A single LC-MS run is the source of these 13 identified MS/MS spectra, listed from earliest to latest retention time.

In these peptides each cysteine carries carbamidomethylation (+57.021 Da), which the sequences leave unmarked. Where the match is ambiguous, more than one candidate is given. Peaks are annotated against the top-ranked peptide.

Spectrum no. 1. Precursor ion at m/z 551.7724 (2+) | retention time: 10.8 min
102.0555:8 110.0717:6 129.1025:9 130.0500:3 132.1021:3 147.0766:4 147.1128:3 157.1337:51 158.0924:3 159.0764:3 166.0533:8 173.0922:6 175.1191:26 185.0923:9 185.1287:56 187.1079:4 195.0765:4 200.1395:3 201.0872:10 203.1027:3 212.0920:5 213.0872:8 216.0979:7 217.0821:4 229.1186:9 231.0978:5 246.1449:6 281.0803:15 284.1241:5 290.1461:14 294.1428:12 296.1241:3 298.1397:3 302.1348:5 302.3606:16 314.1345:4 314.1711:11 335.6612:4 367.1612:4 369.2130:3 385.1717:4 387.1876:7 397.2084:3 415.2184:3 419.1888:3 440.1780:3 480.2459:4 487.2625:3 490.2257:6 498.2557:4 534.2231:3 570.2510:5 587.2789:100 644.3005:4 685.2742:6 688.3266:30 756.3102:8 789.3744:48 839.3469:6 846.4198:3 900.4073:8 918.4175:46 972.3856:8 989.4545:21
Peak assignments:
- 587.2789: y(5)
- 185.1287: b(2)
- 157.1337: a(2)
- 789.3744: y(7)
- 918.4175: y(8)
- 688.3266: y(6)
- 175.1191: y(1)
- 989.4545: y(9)
- 290.1461: y(2)
- 294.1428: y(5)++
- 314.1711: b(3)
- 201.0872: internal-AE
- 185.0923: internal-TT-H2O
- 102.0555: imm E
- 213.0872: internal-ET-H2O
- 900.4073: y(8)-H2O
- 490.2257: y(4)
- 173.0922: internal-AE-CO
- 231.0978: internal-ET
- 284.1241: internal-AET-H2O
- 570.2510: y(5)-NH3
- 302.1348: internal-AET
- 335.6612: y(6)-H2O++
- 498.2557: b(5)-H2O
- 397.2084: b(4)-H2O
- 158.0924: y(1)-NH3
- 415.2184: b(4)
- 419.1888: y(3)
- 203.1027: internal-TT
- 298.1397: internal-PAQ(deam)
Call: LAETTPAQ(deam)DR
Reliability: 99%
Runners-up: none in contention
PTMs: deamidation on Q8 | Calculated monoisotopic mass: 1101.5302 Da | Precursor error: +0.0 ppm | Intensity explained: 74%

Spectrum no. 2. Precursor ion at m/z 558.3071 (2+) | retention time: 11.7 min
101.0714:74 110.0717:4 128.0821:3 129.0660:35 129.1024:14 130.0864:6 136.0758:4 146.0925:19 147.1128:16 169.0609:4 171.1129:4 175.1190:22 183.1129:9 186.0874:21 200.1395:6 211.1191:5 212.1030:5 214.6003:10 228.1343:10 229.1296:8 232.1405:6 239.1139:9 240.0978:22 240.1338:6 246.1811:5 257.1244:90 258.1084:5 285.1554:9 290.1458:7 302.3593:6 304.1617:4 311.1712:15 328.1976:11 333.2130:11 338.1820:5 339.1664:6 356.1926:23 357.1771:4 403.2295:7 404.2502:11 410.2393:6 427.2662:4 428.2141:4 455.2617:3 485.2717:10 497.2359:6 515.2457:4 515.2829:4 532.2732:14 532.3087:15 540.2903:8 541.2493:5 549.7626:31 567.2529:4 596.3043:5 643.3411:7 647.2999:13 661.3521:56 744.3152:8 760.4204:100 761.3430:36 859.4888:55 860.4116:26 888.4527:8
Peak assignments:
- 760.4204: y(7)
- 257.1244: b(3)
- 101.0714: a(2)
- 661.3521: y(6)
- 859.4888: y(8)
- 129.0660: b(2)
- 356.1926: b(4)
- 240.0978: b(3)-NH3
- 186.0874: internal-GQ
- 147.1128: y(1)
- 532.3087: y(5)
- 129.1024: y(1)-H2O
- 404.2502: y(4)
- 333.2130: y(3)
- 328.1976: a(4)
- 228.1343: internal-QV
- 485.2717: y(9)-H2O++
- 239.1139: b(3)-H2O
- 285.1554: internal-GQV
- 229.1296: a(3)
- 643.3411: y(6)-H2O
- 130.0864: y(1)-NH3
- 339.1664: b(4)-NH3
- 200.1395: internal-QV-CO
- 338.1820: b(4)-H2O
- 246.1811: y(2)
- 258.1084: internal-EQ
- 428.2141: internal-VEQA
- 515.2829: y(5)-NH3
- 357.1771: internal-VEQ
- 427.2662: a(5)
- 455.2617: b(5)
Call: AGQVVEQASVK
Reliability: 99%
Runners-up: none in contention
PTMs: none | Calculated monoisotopic mass: 1114.5982 Da | Precursor error: +1.3 ppm | Intensity explained: 68%

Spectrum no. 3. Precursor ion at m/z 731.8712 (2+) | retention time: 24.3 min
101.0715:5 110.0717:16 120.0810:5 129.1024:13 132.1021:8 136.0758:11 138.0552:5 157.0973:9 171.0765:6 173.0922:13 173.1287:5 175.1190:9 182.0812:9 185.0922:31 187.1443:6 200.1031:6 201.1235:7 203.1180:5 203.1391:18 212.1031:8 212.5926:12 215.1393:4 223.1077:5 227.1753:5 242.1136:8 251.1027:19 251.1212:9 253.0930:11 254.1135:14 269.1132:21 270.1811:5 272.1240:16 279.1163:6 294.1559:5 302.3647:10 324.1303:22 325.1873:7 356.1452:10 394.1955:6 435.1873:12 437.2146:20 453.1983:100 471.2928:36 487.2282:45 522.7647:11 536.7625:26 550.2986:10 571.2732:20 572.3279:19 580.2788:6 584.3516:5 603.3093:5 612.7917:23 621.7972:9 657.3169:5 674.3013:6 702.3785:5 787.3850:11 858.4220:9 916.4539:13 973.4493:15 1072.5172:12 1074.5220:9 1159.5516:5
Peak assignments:
- 487.2282: b(9)++
- 536.7625: b(10)++
- 571.2732: b(11)-H2O++
- 437.2146: internal-HLAD
- 203.1391: y(2)
- 110.0717: imm H
- 973.4493: b(9)
- 129.1024: a(2)
- 1072.5172: b(10)
- 787.3850: b(7)
- 157.0973: b(2)
- 621.7972: b(12)-H2O++
- 858.4220: b(8)
- 132.1021: y(1)
- 580.2788: b(11)++
- 674.3013: b(6)
- 394.1955: b(7)++
- 1159.5516: b(11)
- 294.1559: b(3)
- 657.3169: b(13)-H2O++
Call: GVHENHLADVSTAL
Reliability: 99%
Runners-up: none in contention
PTMs: none | Calculated monoisotopic mass: 1461.7212 Da | Precursor error: +4.5 ppm | Intensity explained: 32%

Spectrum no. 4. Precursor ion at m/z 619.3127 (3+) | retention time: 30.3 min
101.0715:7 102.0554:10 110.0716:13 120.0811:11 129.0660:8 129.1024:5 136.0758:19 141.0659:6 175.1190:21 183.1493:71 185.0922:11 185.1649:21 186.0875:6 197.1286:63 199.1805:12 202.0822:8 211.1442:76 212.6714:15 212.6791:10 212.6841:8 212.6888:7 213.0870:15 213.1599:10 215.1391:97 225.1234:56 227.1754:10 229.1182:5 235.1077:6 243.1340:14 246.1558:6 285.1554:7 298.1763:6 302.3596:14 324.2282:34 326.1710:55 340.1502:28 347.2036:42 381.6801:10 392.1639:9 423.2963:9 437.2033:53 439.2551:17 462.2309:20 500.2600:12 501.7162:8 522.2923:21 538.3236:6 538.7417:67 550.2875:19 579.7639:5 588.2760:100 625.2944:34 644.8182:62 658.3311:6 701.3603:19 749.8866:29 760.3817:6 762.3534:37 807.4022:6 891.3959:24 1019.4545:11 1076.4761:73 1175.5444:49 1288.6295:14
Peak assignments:
- 588.2760: y(10)++
- 215.1391: a(2)
- 211.1442: internal-PL
- 1076.4761: y(9)
- 183.1493: internal-PL-CO
- 538.7417: y(9)++
- 644.8182: y(11)++
- 225.1234: b(2)-H2O
- 326.1710: internal-LDP
- 437.2033: b(4)-H2O
- 1175.5444: y(10)
- 347.2036: y(3)
- 762.3534: y(6)
- 625.2944: y(5)
- 324.2282: internal-PLI
- 749.8866: y(13)++
- 340.1502: b(3)-H2O
- 891.3959: y(7)
- 175.1190: y(1)
- 185.1649: internal-IV-CO
- 462.2309: y(4)
- 550.2875: b(5)-H2O
- 701.3603: y(12)++
- 136.0758: imm Y
- 439.2551: internal-LDPL
- 213.0870: internal-DP
- 1288.6295: y(11)
- 243.1340: b(2)
- 110.0716: imm H
- 199.1805: internal-LI-CO
- 500.2600: y(13)+++
- 185.0922: internal-DP-CO
- 1019.4545: y(8)
- 102.0554: a(1)
- 381.6801: y(6)++
- 227.1754: internal-LI
- 213.1599: internal-IV
- 423.2963: internal-PLIV
- 501.7162: y(8)-NH3++
- 101.0715: imm Q
- 285.1554: internal-VGQ
- 246.1558: y(2)
- 807.4022: y(14)++
- 186.0875: internal-GQ
- 229.1182: internal-LD
- 579.7639: y(10)-NH3++
Call: Q(deam)LDPLIVGQEHYDTAR
Reliability: 99%
Runners-up: none in contention
PTMs: deamidation on Q1 | Calculated monoisotopic mass: 1854.9112 Da | Precursor error: +2.7 ppm | Intensity explained: 86% | Species: Legionella pneumophila

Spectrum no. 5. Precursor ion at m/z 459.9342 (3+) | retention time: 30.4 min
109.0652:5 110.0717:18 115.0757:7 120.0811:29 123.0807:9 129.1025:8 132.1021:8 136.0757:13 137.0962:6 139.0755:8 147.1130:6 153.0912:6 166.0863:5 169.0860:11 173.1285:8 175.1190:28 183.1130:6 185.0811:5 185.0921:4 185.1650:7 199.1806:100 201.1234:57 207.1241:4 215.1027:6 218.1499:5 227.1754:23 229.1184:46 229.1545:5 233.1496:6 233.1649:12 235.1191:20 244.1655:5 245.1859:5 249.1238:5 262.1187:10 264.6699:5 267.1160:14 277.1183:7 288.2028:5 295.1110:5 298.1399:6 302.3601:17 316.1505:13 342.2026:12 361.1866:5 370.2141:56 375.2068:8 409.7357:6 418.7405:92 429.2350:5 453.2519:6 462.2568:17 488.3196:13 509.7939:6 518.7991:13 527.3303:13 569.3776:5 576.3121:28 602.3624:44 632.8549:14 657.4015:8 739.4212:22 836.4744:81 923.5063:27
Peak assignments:
- 199.1806: a(2)
- 418.7405: y(7)++
- 836.4744: y(7)
- 201.1234: internal-LS
- 370.2141: y(6)++
- 229.1184: internal-LD
- 602.3624: y(5)
- 576.3121: y(10)++
- 175.1190: y(1)
- 923.5063: y(8)
- 227.1754: b(2)
- 739.4212: y(6)
- 235.1191: internal-PH
- 110.0717: imm H
- 462.2568: y(8)++
- 632.8549: y(11)++
- 488.3196: y(4)
- 518.7991: y(9)++
- 316.1505: internal-DLS
- 342.2026: b(3)
- 173.1285: internal-LS-CO
- 453.2519: y(8)-H2O++
- 409.7357: y(7)-H2O++
- 509.7939: y(9)-H2O++
- 183.1130: internal-LS-H2O
- 298.1399: internal-DLS-H2O
- 429.2350: internal-LDLS
- 288.2028: y(2)
- 207.1241: internal-PH-CO
- 185.0921: internal-SP
Call: ILDLSPHNSLIR
Reliability: 99%
Runners-up: none in contention
PTMs: none | Calculated monoisotopic mass: 1376.7776 Da | Precursor error: +2.3 ppm | Intensity explained: 74%

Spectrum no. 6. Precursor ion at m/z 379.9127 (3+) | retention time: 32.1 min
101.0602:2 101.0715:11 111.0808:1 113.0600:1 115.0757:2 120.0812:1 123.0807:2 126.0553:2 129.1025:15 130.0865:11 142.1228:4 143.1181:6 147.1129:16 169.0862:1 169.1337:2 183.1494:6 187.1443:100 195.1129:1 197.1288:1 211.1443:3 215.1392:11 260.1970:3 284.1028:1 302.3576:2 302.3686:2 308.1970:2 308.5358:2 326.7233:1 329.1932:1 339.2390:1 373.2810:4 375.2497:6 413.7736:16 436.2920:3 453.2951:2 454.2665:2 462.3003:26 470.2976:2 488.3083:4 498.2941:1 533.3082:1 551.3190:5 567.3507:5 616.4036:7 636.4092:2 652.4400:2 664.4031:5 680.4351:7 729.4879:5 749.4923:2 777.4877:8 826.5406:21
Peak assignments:
- 187.1443: y(3)++
- 462.3003: y(8)++
- 826.5406: y(7)
- 147.1129: y(1)
- 413.7736: y(7)++
- 129.1025: y(1)-H2O
- 130.0865: y(1)-NH3
- 215.1392: b(2)
- 616.4036: y(5)
- 680.4351: internal-PIKDLI
- 183.1494: internal-LP-CO
- 664.4031: internal-PPIKDL
- 729.4879: y(6)
- 567.3507: internal-PIKDL
- 551.3190: internal-PPIKD
- 373.2810: y(3)
- 488.3083: y(4)
- 211.1443: internal-LP
- 436.2920: internal-PPIK
- 260.1970: y(2)
- 454.2665: internal-PIKD
- 453.2951: y(8)-H2O++
- 470.2976: y(4)-H2O
- 308.5358: y(8)+++
- 308.1970: internal-LPP
- 339.2390: internal-PIK
- 195.1129: internal-PP
- 197.1288: b(2)-H2O
Call: TLPPIKDLIK
Reliability: 99%
Runners-up: none in contention
PTMs: none | Calculated monoisotopic mass: 1136.7169 Da | Precursor error: -0.5 ppm | Intensity explained: 82%

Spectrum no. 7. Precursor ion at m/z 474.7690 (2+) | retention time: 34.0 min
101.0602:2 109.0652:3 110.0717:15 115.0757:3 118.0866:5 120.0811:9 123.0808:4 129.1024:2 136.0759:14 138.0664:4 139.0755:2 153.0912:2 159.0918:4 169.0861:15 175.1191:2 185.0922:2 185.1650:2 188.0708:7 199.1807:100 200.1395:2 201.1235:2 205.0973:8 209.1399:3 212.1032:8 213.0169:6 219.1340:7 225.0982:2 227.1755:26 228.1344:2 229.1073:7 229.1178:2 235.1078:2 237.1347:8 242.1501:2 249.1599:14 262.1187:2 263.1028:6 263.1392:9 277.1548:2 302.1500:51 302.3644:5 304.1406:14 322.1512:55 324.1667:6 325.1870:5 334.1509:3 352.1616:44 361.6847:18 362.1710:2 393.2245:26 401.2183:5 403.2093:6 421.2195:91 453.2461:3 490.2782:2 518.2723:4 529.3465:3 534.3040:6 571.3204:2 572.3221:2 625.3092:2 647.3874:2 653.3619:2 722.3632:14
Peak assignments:
- 199.1807: a(2)
- 421.2195: internal-PSHV
- 322.1512: internal-PSH
- 302.1500: y(2)
- 227.1755: b(2)
- 361.6847: y(6)++
- 110.0717: imm H
- 304.1406: internal-PSH-H2O
- 722.3632: y(6)
- 205.0973: y(1)
- 324.1667: internal-SHV
- 401.2183: y(3)
- 159.0918: imm W
- 518.2723: internal-PSHVP
- 625.3092: y(5)
- 647.3874: b(6)
Call: ILPSHVPW
Reliability: 95%
Runners-up: none in contention
PTMs: none | Calculated monoisotopic mass: 947.5229 Da | Precursor error: +0.6 ppm | Intensity explained: 60%

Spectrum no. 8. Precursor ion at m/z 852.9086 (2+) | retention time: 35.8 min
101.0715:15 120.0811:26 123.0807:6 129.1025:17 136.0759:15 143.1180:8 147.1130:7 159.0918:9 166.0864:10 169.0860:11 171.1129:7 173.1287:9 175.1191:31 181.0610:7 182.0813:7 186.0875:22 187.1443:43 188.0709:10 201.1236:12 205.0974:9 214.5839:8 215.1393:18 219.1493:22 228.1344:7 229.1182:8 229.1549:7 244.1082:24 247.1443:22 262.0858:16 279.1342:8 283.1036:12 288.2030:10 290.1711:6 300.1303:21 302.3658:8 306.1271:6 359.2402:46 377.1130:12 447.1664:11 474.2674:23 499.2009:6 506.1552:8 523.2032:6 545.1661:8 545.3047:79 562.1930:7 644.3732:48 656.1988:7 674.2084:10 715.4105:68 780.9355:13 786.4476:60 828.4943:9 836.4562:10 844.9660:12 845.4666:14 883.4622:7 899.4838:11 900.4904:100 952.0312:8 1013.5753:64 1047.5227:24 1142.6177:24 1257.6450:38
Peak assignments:
- 900.4904: y(9)
- 545.3047: y(5)
- 715.4105: y(7)
- 1013.5753: y(10)
- 786.4476: y(8)
- 644.3732: y(6)
- 359.2402: y(3)
- 1257.6450: y(12)
- 175.1191: y(1)
- 1142.6177: y(11)
- 474.2674: y(4)
- 186.0875: b(2)
- 300.1303: b(3)
- 262.0858: internal-NM(ox)
- 377.1130: internal-NM(ox)D
- 283.1036: b(3)-NH3
- 447.1664: b(4)
- 674.2084: b(6)-NH3
- 288.2030: y(2)
- 506.1552: internal-NM(ox)DE
- 143.1180: internal-AV-CO
- 545.1661: b(5)-NH3
- 562.1930: b(5)
- 171.1129: internal-AV
- 883.4622: y(9)-NH3
- 228.1344: internal-LN
Call: ANNM(ox)DELNAAVADALR with an M+1 precursor
Reliability: 99%
Runners-up: none in contention
PTMs: oxidation on M4 | Calculated monoisotopic mass: 1702.7944 Da | Intensity explained: 61% | Species: Legionella pneumophila

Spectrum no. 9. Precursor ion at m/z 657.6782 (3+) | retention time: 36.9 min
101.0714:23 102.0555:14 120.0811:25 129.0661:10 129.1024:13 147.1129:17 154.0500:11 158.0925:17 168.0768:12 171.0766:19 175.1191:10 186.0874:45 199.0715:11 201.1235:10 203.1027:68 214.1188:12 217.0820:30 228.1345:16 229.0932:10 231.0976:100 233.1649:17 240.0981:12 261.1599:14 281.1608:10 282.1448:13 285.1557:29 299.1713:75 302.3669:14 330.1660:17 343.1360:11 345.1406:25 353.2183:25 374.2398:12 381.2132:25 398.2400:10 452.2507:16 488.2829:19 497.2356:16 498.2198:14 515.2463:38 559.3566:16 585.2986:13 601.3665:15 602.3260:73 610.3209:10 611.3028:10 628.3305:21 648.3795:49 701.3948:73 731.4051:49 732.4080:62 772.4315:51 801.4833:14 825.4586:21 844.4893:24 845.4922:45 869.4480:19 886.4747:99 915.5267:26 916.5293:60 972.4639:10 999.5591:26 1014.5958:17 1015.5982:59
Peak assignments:
- 231.0976: b(2)
- 886.4747: y(8)
- 299.1713: internal-NAL
- 701.3948: y(6)
- 602.3260: y(5)
- 203.1027: a(2)
- 772.4315: y(7)
- 186.0874: internal-NA
- 515.2463: b(5)
- 217.0820: internal-SE
- 285.1557: internal-VNA
- 999.5591: y(9)
- 345.1406: internal-SEQ
- 101.0714: imm Q
- 628.3305: b(6)
- 869.4480: y(8)-NH3
- 488.2829: y(4)
- 330.1660: b(3)
- 147.1129: y(1)
- 158.0925: internal-NA-CO
- 228.1345: internal-IN
- 497.2356: b(5)-H2O
- 102.0555: imm E
- 498.2198: b(5)-NH3
- 585.2986: y(5)-NH3
- 129.1024: y(1)-H2O
- 214.1188: internal-VN
- 374.2398: y(3)
- 343.1360: internal-NNN
- 199.0715: internal-SE-H2O
- 972.4639: b(9)
- 610.3209: b(6)-H2O
- 398.2400: internal-VNAL
- 201.1235: internal-LS
- 611.3028: b(6)-NH3
- 229.0932: internal-NN
Call: SE(me)VNALSEQINAVNNNIK
Reliability: 85%
Runners-up: none in contention
PTMs: methylation on E2 | Calculated monoisotopic mass: 1970.0069 Da | Precursor error: +3.0 ppm | Intensity explained: 61%

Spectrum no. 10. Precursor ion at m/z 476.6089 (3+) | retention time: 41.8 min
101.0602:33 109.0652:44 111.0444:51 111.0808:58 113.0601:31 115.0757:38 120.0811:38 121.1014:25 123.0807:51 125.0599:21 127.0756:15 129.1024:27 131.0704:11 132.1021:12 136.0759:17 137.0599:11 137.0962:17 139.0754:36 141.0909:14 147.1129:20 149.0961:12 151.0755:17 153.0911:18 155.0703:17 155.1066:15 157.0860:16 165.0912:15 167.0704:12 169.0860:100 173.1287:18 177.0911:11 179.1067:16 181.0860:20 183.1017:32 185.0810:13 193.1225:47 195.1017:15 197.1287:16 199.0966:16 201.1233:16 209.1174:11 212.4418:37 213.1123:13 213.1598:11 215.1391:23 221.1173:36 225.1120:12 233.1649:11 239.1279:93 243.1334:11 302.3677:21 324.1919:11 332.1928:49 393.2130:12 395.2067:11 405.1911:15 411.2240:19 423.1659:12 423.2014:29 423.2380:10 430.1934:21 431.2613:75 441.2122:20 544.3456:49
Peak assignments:
- 431.2613: y(4)
- 332.1928: y(3)
- 544.3456: y(5)
- 129.1024: y(1)-H2O
- 215.1391: a(2)
- 147.1129: y(1)
- 411.2240: b(4)-H2O
- 324.1919: b(3)-H2O
- 243.1334: b(2)
Call: EIVSLNDLIVGQK
Reliability: 85%
Runners-up: none in contention
PTMs: none | Calculated monoisotopic mass: 1426.8031 Da | Precursor error: +1.2 ppm | Intensity explained: 17%

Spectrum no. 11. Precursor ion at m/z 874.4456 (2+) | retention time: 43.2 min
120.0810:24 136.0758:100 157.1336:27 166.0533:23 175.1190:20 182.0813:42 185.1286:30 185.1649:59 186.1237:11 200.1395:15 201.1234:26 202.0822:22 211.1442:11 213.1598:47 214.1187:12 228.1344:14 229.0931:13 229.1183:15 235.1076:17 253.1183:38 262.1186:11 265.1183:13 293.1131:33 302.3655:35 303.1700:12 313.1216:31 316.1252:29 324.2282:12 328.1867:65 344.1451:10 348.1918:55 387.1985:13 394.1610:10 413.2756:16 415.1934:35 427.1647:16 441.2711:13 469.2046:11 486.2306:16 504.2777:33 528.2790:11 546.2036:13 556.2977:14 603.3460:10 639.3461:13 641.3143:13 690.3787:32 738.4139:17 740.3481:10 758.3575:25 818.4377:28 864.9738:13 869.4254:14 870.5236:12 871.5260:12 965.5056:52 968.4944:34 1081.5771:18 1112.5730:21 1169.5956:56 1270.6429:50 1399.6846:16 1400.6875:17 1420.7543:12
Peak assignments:
- 136.0758: imm Y
- 1169.5956: y(10)
- 348.1918: b(3)
- 965.5056: y(8)
- 1270.6429: y(11)
- 504.2777: y(4)
- 690.3787: y(6)
- 185.1286: b(2)
- 818.4377: y(7)
- 157.1336: a(2)
- 120.0810: imm F
- 1112.5730: y(9)
- 175.1190: y(1)
- 1400.6875: y(12) isotope
- 1399.6846: y(12)
- 603.3460: y(5)
- 394.1610: internal-YET
Call: ALYETGFFQSVSLER with an M+1 precursor
Reliability: 99%
Runners-up: none in contention
PTMs: none | Calculated monoisotopic mass: 1745.8625 Da | Intensity explained: 37%

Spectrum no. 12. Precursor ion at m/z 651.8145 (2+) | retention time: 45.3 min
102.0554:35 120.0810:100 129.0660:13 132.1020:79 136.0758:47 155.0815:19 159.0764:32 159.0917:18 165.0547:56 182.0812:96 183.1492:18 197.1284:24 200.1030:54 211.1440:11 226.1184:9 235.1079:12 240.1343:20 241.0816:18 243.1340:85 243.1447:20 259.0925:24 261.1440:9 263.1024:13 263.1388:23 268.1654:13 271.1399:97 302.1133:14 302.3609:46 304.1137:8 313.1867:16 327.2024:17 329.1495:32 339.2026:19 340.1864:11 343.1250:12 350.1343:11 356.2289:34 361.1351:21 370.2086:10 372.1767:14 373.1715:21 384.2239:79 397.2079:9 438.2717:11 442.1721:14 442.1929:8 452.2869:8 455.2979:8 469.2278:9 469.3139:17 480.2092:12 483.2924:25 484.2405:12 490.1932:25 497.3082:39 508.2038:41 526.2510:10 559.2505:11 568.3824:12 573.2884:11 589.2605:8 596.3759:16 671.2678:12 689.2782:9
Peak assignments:
- 243.1340: y(2)-H2O
- 132.1020: y(1)
- 102.0554: imm E
- 159.0764: b(2)
- 373.1715: b(4)
- 240.1343: b(3)-H2O
- 159.0917: imm W
- 372.1767: y(3)-H2O
- 559.2505: b(5)
- 261.1440: y(2)
Call: ASVDWSGPIEEL
Reliability: 85%
Runners-up: none in contention
PTMs: none | Calculated monoisotopic mass: 1301.6139 Da | Precursor error: +0.4 ppm | Intensity explained: 20%

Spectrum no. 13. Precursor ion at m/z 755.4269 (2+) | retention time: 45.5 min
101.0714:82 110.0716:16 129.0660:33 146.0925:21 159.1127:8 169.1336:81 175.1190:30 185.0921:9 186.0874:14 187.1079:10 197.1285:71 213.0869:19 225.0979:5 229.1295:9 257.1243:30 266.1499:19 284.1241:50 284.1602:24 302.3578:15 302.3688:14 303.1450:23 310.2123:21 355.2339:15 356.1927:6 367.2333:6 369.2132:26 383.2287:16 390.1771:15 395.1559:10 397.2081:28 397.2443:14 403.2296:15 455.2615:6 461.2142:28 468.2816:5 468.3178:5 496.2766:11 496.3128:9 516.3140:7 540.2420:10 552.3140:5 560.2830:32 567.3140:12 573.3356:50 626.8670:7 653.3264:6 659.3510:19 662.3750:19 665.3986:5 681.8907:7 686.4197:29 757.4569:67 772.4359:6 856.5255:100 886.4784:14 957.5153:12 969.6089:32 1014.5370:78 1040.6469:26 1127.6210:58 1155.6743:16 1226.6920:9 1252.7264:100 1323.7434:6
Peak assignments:
- 1252.7264: y(12)
- 856.5255: y(8)
- 101.0714: a(2)
- 757.4569: y(7)
- 573.3356: y(5)
- 284.1241: internal-PDA
- 129.0660: b(2)
- 969.6089: y(9)
- 257.1243: b(3)
- 175.1190: y(1)
- 686.4197: y(6)
- 397.2081: internal-PDAI
- 1040.6469: y(10)
- 213.0869: internal-PD
- 1155.6743: y(11)
- 355.2339: internal-AIVA
- 403.2296: y(3)
- 186.0874: internal-GQ
- 567.3140: internal-PDAIVA
- 496.2766: internal-PDAIV
- 540.2420: b(6)
- 229.1295: a(3)
- 185.0921: internal-PD-CO
- 516.3140: y(4)
- 626.8670: y(12)++
- 681.8907: y(13)-H2O++
- 653.3264: b(7)
Call: AGQPDAIVALGILDR with an M+1 precursor
Reliability: 99%
Runners-up: none in contention
PTMs: none | Calculated monoisotopic mass: 1507.8358 Da | Intensity explained: 53%

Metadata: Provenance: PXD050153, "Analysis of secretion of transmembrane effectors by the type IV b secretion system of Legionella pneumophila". Organism: Legionella pneumophila. The peptides result from digestion with trypsin. Instrument: Q Exactive; fragmentation: HCD.